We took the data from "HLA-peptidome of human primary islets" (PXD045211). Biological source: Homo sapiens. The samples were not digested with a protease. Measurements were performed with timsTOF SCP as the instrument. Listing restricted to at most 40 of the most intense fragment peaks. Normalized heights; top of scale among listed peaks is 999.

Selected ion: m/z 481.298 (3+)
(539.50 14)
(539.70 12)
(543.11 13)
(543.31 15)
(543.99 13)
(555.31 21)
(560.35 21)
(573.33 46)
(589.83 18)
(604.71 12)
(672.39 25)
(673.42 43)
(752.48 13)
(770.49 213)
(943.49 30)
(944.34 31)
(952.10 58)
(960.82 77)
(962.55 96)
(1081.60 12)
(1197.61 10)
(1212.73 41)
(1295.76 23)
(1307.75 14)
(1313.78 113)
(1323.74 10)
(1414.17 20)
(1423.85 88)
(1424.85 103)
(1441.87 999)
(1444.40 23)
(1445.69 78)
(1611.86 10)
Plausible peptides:
- KTLETVPLERKK: 99%
Modified residues: none | Chemical formula: C64H116N18O19 | Share of listed intensity explained: 65% | Cleavages seen: 6 of 11 | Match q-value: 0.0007 | Protein: Heterogeneous nuclear ribonucleoproteins A2/B1 (HNRNPA2B1, P22626) | Organism: Homo sapiens | Neutral mass: 1440.872 Da | Order not fixed by the main ion series: L3-T5, P7-L8, E9-K11
Marked peaks:
1441.87,precursor
770.49,y6
1313.78,y11
573.33,b5
1212.73,y10
672.39,b6
1295.76,b11
555.31,b5-H2O
560.35,y4
752.48,y6-H2O